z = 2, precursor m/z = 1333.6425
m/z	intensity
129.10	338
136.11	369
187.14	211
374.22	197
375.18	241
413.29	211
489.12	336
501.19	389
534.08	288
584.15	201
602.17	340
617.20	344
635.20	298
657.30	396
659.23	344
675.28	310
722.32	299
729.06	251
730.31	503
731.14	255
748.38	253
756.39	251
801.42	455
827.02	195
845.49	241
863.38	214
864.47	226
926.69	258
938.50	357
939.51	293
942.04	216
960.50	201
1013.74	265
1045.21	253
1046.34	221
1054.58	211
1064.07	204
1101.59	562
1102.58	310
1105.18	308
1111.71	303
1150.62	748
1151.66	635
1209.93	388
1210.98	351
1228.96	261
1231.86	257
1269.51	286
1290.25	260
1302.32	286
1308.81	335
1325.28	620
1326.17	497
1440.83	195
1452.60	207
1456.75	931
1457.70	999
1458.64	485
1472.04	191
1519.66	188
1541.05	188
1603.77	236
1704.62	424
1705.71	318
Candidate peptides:
#1 AGEEFTIDVTFPEEYHAENLK[Acetyl]GK (confidence 85%)
#2 another sequence or form (confidence 15%)
Modifications: acetylation on K21 | Elemental formula: C120H176N28O41 | Calculated monoisotopic mass: 2665.2548 Da | Precursor mass error: +5.9 ppm | Explained intensity: 36% | Bonds covered: 11 of 22 | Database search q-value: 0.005 | Residues whose order the peaks leave open: A1-G2, E3-F5, V9-T10, P12-E14, A17-L20, K21-K23
Ions assigned: {"b2": 129.10, "imm. Y": 136.11, "y2-NH3": 187.14, "y3": 374.22, "b5": 534.08, "b6-H2O": 617.20, "b6": 635.20, "y12^2": 729.06, "b7-H2O or y6": 730.31, "b7": 748.38, "y7": 801.42, "b8-H2O": 845.49, "b8": 863.38, "y8": 938.50, "y9": 1101.59, "y9 isotope": 1102.58, "y21^2": 1269.51, "y12": 1456.75, "y12 isotope": 1457.70, "y13": 1603.77}

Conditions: Proteins were proteolysed with trypsin. Spectra were acquired by HCD fragmentation; the instrument was Orbitrap Fusion. Fragment masses are of low resolution, good to about 0.5 m/z.